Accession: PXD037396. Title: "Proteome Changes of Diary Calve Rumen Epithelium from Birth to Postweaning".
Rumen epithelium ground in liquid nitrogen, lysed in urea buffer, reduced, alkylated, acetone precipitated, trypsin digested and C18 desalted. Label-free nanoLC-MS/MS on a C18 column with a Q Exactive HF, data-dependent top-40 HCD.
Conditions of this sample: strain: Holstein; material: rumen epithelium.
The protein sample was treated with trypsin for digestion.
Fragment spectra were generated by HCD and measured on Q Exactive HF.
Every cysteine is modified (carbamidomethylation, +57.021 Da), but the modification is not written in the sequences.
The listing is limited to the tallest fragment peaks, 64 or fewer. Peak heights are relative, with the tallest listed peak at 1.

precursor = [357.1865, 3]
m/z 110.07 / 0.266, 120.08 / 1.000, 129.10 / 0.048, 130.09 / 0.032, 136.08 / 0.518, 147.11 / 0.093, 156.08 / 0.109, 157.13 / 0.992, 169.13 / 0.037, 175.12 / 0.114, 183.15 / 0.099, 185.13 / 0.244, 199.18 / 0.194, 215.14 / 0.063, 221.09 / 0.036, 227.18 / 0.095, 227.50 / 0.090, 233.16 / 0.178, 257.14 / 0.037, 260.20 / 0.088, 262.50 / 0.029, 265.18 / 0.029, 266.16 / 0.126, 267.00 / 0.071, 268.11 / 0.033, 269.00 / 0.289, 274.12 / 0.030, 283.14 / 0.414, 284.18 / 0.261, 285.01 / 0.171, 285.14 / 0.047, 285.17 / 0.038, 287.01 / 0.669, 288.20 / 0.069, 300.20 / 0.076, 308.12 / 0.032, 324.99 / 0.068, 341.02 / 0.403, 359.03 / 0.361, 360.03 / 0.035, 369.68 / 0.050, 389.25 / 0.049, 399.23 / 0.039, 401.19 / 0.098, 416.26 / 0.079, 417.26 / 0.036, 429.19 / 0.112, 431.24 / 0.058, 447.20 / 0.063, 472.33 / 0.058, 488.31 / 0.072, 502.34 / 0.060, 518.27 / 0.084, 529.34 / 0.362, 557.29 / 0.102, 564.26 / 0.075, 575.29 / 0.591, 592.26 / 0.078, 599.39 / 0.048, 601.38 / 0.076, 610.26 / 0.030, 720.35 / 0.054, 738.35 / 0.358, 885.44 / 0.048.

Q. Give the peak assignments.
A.
120.08: Imm-F
157.13: a2
575.29: y5
136.08: Imm-Y
738.35: y6
110.07: Imm-H
284.18: y2
185.13: b2
266.16: y2-H2O
429.19: internal GSFH
557.29: y5-H2O
147.11: y1
518.27: y4
431.24: y3
720.35: y6-H2O
369.68: y6++
129.10: y1-H2O
885.44: y7
285.14: internal FH
257.14: internal FH-CO
221.09: internal YG
308.12: internal YGS
130.09: y1-NH3

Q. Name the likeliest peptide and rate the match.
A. ALFYGSFHK - 99%

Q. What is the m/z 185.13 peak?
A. The ion observed at m/z 185.13 is b2. It represents the first 2 residues (AL), charge 1+.

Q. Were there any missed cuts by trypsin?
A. None.

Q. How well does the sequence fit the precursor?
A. Calculation gives m/z 357.1870, hence an error of -1.5 ppm.

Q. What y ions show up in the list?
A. y1, y2, y3, y4, y5, y6 and y7.